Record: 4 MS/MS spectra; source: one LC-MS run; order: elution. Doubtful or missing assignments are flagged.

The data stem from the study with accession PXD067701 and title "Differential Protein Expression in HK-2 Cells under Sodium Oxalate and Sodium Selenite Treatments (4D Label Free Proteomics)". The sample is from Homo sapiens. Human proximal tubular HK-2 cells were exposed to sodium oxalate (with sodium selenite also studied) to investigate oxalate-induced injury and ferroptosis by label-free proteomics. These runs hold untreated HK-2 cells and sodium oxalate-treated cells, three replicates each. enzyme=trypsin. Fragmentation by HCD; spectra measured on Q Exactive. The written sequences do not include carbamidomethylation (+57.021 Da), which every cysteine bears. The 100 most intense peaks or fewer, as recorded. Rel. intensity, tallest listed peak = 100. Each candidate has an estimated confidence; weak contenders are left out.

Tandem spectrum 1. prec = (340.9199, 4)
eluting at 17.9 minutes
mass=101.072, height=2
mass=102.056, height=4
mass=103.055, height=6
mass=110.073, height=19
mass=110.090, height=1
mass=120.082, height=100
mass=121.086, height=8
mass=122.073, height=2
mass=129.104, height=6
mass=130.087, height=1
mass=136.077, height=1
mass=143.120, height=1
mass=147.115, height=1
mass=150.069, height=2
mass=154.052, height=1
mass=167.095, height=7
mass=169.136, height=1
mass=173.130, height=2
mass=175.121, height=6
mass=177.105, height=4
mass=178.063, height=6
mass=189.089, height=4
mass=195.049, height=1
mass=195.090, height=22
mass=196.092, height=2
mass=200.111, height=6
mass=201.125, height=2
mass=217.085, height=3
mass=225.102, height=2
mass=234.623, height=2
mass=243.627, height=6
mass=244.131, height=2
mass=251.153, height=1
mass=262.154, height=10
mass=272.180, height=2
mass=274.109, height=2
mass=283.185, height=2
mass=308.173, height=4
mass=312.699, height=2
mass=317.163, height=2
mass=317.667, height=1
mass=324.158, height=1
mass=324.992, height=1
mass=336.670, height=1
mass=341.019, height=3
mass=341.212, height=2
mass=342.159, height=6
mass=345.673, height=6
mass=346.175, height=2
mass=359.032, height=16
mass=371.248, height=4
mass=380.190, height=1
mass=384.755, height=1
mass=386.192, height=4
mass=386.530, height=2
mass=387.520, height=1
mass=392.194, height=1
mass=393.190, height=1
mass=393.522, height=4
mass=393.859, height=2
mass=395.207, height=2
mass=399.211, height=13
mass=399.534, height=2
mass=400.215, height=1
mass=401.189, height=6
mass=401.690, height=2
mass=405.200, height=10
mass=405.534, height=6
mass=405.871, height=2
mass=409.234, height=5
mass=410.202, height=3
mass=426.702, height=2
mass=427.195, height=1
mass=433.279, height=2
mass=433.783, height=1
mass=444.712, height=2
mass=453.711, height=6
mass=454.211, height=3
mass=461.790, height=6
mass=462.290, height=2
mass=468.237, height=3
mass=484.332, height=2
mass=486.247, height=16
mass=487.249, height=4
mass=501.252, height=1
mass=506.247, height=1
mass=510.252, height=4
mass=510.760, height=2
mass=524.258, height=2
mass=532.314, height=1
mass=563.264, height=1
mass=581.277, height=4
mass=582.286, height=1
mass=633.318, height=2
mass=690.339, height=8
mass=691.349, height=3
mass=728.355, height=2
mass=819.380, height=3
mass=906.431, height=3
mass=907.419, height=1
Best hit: FGHLSEGFSHSR
Match probability: 99%
Monoisotopic mass: 1359.6320 Da
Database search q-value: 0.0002
Species: Homo sapiens
Termini: one end was not made by the enzyme
Identified fragments:
m/z 102.056: imm(E)
m/z 110.073: imm(H)
m/z 120.082: imm(F)
m/z 121.086: imm(F) iso1
m/z 167.095: int. GH-CO
m/z 173.130: int. LS-CO
m/z 175.121: y1
m/z 177.105: a2
m/z 189.089: int. SE-CO
m/z 195.090: int. GH
m/z 196.092: int. GH iso1
m/z 200.111: y3++
m/z 201.125: int. LS
m/z 217.085: int. SE
m/z 225.102: int. SH
m/z 234.623: y4-H2O++
m/z 243.627: y4++
m/z 244.131: y4++ iso1
m/z 251.153: int. HL
m/z 262.154: y2
m/z 274.109: int. SEG
m/z 308.173: int. GHL
m/z 317.163: y5++
m/z 317.667: y5++ iso1
m/z 336.670: y6-H2O++
m/z 345.673: y6++
m/z 346.175: y6++ iso1
m/z 386.192: y10+++
m/z 386.530: y10+++ iso1
m/z 395.207: int. GHLS
m/z 399.211: y3
m/z 400.215: y3 iso1
m/z 401.189: y7-H2O++
m/z 401.690: y7-H2O++ iso1
m/z 405.200: y11+++
m/z 405.534: y11+++ iso1
m/z 405.871: y11+++ iso2
m/z 453.711: y8++
m/z 454.211: y8++ iso1
m/z 468.237: y4-H2O
m/z 486.247: y4
m/z 487.249: y4 iso1
m/z 501.252: y9-H2O++
m/z 510.252: y9++
m/z 633.318: y5
m/z 690.339: y6
m/z 691.349: y6 iso1
m/z 819.380: y7

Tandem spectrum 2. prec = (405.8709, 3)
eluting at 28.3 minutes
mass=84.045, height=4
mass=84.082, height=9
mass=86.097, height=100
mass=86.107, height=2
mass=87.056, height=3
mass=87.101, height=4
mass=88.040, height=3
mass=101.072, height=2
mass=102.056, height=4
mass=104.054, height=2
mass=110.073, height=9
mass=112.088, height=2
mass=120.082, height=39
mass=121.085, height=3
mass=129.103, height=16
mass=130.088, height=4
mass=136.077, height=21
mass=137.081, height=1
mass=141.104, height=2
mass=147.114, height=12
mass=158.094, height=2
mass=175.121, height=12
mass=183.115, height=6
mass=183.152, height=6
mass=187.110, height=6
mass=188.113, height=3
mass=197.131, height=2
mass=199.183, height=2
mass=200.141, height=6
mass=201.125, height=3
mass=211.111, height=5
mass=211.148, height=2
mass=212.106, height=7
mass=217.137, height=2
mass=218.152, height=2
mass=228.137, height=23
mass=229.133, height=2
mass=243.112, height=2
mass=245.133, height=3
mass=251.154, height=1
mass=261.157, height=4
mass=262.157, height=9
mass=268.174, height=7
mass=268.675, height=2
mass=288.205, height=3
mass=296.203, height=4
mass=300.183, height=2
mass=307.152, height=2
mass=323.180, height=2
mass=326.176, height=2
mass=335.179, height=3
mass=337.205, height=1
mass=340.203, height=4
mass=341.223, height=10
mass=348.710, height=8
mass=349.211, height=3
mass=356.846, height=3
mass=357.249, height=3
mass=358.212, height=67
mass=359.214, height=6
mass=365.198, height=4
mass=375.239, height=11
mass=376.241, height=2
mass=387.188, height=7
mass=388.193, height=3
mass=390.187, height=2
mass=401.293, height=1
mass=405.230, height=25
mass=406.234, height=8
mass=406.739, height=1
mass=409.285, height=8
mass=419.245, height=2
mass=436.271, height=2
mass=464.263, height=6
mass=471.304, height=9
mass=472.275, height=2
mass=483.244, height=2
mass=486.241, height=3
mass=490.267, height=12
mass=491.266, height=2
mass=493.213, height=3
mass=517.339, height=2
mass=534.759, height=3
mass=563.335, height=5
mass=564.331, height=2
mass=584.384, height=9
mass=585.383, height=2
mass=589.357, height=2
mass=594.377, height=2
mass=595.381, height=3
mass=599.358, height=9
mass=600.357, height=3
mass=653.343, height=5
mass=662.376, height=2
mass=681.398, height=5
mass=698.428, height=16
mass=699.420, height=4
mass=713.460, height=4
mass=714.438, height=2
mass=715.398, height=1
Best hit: FPLDHLGECK
Match probability: 65%
Identified fragments:
m/z 84.045: imm(E-H2O)
m/z 84.082: imm(K-NH3)
m/z 86.097: imm(L/I)
m/z 87.101: imm(L/I) iso1
m/z 88.040: imm(D)
m/z 102.056: imm(E)
m/z 110.073: imm(H)
m/z 120.082: imm(F)
m/z 121.085: imm(F) iso1
m/z 129.103: y1-H2O
m/z 130.088: y1-NH3
m/z 147.114: y1
m/z 217.137: a2
m/z 245.133: b2
m/z 307.152: y2
m/z 326.176: int. PLD
m/z 340.203: b3-H2O
m/z 356.846: y9+++
m/z 358.212: b3
m/z 359.214: b3 iso1
m/z 486.241: y8++
m/z 493.213: y4
m/z 534.759: y9++

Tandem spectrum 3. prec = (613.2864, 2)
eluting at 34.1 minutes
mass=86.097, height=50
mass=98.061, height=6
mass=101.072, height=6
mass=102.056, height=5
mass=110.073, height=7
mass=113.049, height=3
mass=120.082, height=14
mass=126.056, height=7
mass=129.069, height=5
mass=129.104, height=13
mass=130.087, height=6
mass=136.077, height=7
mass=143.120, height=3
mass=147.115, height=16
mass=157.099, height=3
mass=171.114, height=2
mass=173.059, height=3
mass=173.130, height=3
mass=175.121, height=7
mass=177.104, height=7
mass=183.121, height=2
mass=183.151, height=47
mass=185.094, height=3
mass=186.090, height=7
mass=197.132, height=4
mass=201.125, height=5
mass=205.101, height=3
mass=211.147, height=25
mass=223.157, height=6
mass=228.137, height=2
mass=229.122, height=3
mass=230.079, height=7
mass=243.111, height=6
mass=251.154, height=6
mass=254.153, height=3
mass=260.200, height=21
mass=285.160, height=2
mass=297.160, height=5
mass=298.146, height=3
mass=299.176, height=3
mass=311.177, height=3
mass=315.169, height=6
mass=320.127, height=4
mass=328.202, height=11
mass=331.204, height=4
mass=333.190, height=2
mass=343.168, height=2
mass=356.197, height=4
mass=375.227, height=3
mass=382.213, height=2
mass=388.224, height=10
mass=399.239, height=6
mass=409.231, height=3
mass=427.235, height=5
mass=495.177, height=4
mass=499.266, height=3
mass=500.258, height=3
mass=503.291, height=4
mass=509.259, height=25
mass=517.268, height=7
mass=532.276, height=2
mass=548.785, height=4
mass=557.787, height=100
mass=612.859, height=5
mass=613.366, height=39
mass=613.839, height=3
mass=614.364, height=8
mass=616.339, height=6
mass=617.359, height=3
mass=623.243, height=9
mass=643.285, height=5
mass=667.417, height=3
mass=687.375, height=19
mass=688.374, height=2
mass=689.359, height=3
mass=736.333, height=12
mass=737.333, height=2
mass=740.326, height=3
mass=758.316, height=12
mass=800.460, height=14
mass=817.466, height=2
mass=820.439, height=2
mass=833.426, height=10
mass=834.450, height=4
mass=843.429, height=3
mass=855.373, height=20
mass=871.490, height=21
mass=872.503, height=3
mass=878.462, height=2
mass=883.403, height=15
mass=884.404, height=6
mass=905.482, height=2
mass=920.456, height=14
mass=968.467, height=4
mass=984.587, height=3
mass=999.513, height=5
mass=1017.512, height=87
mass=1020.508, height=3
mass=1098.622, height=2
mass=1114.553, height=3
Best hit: GDGLFLQCCR
Match probability: 80%
Identified fragments:
m/z 86.097: imm(L/I)
m/z 101.072: imm(Q)
m/z 120.082: imm(F)
m/z 173.059: b2
m/z 175.121: y1
m/z 230.079: b3
m/z 315.169: a4
m/z 343.168: b4
m/z 495.177: y3
m/z 623.243: y4
m/z 736.333: y5
m/z 737.333: y5 iso1
m/z 883.403: y6
m/z 884.404: y6 iso1

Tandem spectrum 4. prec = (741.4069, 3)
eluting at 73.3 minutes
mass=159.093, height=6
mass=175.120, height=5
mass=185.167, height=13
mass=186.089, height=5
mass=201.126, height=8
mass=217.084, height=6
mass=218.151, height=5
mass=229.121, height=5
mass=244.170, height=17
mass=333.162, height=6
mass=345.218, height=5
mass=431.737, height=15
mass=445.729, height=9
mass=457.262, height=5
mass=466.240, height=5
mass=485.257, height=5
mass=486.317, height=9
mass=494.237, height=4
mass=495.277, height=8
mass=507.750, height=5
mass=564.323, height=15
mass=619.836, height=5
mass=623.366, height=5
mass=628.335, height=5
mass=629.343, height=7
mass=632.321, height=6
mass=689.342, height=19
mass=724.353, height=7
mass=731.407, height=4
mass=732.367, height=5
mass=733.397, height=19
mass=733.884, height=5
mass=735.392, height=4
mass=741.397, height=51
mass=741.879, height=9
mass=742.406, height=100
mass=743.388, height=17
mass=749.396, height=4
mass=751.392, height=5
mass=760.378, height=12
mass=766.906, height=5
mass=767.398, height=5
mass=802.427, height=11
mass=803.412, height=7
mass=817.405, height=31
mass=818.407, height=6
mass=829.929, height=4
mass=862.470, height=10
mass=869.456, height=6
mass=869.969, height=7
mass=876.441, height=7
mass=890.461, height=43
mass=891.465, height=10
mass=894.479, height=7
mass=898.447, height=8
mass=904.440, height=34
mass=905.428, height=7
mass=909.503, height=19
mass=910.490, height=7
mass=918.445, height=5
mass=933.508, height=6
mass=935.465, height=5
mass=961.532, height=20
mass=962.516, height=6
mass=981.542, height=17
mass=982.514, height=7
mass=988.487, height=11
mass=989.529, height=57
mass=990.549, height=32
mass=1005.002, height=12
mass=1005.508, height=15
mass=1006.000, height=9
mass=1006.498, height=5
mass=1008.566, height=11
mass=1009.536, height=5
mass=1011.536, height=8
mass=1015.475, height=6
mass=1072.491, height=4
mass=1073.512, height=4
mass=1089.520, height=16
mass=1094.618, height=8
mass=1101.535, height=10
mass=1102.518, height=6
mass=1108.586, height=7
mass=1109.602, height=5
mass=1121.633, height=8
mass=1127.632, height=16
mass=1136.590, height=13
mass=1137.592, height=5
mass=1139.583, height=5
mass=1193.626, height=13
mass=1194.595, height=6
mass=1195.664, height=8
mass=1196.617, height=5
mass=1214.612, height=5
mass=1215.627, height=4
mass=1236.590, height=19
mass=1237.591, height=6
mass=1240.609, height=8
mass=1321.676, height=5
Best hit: ISFHPSGDFILVGTQHPTLR
Match probability: 65%
Identified fragments:
m/z 175.120: y1
m/z 201.126: b2
m/z 457.262: a4
m/z 485.257: b4
m/z 623.366: y5
m/z 733.397: y6-H2O
m/z 735.392: precursor-H2O+++
m/z 741.397: precursor+++
m/z 869.456: y16++
m/z 909.503: y8
m/z 990.549: y9-H2O
m/z 1008.566: y9
m/z 1011.536: y18++
m/z 1101.535: b10
m/z 1121.633: y10
m/z 1196.617: b11-H2O
m/z 1214.612: b11